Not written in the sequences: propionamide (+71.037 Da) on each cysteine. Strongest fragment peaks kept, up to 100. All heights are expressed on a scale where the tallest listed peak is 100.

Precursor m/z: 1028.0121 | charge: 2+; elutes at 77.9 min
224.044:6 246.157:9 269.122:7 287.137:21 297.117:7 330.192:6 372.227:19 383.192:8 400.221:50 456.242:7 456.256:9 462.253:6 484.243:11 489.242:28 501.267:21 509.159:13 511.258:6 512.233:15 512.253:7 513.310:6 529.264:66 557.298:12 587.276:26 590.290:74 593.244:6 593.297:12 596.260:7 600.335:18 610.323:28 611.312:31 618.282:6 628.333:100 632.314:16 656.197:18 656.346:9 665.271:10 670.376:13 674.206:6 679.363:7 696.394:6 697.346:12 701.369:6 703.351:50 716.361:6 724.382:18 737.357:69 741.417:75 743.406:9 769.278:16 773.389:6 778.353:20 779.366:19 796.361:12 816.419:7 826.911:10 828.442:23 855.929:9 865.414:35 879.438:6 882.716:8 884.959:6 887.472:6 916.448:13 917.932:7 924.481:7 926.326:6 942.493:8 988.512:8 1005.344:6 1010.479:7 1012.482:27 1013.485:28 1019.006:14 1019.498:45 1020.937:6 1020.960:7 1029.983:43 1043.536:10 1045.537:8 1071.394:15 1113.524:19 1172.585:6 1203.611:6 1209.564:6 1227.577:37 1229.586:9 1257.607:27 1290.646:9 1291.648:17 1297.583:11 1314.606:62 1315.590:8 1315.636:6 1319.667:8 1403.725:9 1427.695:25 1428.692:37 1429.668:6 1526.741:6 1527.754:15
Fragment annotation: 246.157 (y2); 489.242 (y4); 590.290 (y5); 737.357 (y6); 865.414 (y7); 1012.482 (y8); 1113.524 (y9); 1227.577 (y10); 1314.606 (y11); 1427.695 (y12); 1526.741 (y13); 884.959 (y15(2+)); 287.137 (b3); 400.221 (b4); 529.264 (b5); 628.333 (b6); 741.417 (b7); 828.442 (b8); 942.493 (b9); 1043.536 (b10); 1209.564 (y10-H2O); 1297.583 (y11-NH3); 269.122 (b3-H2O); 383.192 (b4-NH3); 511.258 (b5-H2O); 512.233 (b5-NH3); 610.323 (b6-H2O); 611.312 (b6-NH3); 724.382 (b7-NH3); 924.481 (b9-H2O); 1172.585 (b11-H2O); 372.227 (a4); 501.267 (a5); 600.335 (a6); 1019.006 (parent-H2O(2+)); 1019.498 (parent-NH3(2+)); 456.242 (internal NIEV); 1013.485 (y8 isotope); 1428.692 (y12 isotope)
Best hit: ATNIEVLSNTFQFTNEAR
Confidence: secure, 99%
Other possibilities: n/a
Elemental formula: C89H139N25O31 | Calculated monoisotopic mass: 2054.0069 Da | Error: +1.3 ppm | Matched intensity: 62% | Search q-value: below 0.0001 | From protein: Cold shock domain-containing protein E1 (CSDE1, O75534) | Observed mass: 2054.010 Da | Order taken from the database: A1-N3, N15-E16, A17-R18

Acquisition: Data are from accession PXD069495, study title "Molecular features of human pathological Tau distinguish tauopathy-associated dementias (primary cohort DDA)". Species of origin: Homo sapiens. Proteins were subjected to digestion with trypsin. Tandem mass spectra were obtained on timsTOF Pro.